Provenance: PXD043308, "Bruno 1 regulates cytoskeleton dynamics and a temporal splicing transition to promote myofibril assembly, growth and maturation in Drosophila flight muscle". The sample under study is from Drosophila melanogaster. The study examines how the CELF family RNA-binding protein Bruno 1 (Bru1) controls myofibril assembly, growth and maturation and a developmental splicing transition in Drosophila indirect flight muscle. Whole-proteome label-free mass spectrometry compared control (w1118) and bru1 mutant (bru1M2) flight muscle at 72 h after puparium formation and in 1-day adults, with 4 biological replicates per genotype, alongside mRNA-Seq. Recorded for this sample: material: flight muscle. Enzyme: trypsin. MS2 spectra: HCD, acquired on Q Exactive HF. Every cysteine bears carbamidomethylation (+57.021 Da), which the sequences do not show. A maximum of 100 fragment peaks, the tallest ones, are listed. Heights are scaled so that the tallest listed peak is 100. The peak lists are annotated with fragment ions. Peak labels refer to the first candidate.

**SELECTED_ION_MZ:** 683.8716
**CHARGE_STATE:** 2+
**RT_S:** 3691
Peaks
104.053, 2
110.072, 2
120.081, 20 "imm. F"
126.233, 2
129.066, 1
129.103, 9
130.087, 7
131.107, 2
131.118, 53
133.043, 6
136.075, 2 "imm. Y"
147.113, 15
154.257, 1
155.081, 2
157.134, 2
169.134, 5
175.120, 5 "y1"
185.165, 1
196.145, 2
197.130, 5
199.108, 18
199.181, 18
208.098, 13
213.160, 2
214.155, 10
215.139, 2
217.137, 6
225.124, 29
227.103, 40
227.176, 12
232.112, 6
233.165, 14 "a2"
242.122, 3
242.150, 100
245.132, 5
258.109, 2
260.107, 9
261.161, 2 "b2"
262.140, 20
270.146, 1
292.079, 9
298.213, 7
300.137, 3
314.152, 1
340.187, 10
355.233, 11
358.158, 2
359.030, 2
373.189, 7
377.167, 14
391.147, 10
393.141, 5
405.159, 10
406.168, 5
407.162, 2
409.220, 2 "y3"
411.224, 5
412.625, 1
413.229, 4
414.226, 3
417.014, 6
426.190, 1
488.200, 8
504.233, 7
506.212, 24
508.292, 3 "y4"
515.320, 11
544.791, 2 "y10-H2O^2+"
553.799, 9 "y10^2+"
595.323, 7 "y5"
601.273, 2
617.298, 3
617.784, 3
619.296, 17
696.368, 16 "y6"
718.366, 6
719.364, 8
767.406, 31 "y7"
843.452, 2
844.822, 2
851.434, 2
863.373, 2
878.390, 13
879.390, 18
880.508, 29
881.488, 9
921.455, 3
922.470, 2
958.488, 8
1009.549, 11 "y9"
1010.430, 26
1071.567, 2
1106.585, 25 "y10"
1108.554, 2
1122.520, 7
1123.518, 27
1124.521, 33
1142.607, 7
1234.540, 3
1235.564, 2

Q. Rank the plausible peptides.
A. LFPEIATSVAYR (prob. 99%)

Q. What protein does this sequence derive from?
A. Acyl-coenzyme A oxidase (Acox57D-p, Q7K0I0), residues 351 to 362.

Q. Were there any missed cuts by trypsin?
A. There are none.